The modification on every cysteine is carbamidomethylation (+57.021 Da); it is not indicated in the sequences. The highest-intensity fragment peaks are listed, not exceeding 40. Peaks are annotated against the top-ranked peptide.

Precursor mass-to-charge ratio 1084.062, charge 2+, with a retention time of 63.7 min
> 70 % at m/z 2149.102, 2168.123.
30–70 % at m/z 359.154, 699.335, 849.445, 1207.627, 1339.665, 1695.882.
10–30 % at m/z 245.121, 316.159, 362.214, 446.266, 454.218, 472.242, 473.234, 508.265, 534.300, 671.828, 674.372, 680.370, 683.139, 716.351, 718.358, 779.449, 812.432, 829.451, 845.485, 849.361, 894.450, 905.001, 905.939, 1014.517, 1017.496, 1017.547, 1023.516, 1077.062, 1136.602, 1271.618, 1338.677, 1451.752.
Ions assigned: y3-NH3 316.159, b3 359.154, y4 446.266, b4 472.242, y6 680.370, b6-NH3 699.335, b6 716.351, y7 779.449, b7-NH3 812.432, b7 829.451, y16 2+ 905.001, y9 1023.516, y10 1136.602, y11 1207.627, y12 1338.677, y13 1451.752, y15 1695.882
Match: QTELPFLMAIEDVFSITGR
Est. probability: 99%
Other possibilities: n/a
Bond coverage: 10 of 18 | Order not shown by the fragments: Q1-E3, P5-F6, E11-D12, F14-S15, I16-R19

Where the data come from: Species sampled: Nicotiana benthamiana. Sample details: material: leaf; treatment: TurboID-EYFP-p14 (bait); extract: streptavidin enrichment of biotinylated proteins; dose: 200 µM biotin; time: 40 h post-infiltration plus 6 h biotin; method: timsTOF Pro 2, DDA. Proteins were digested with trypsin.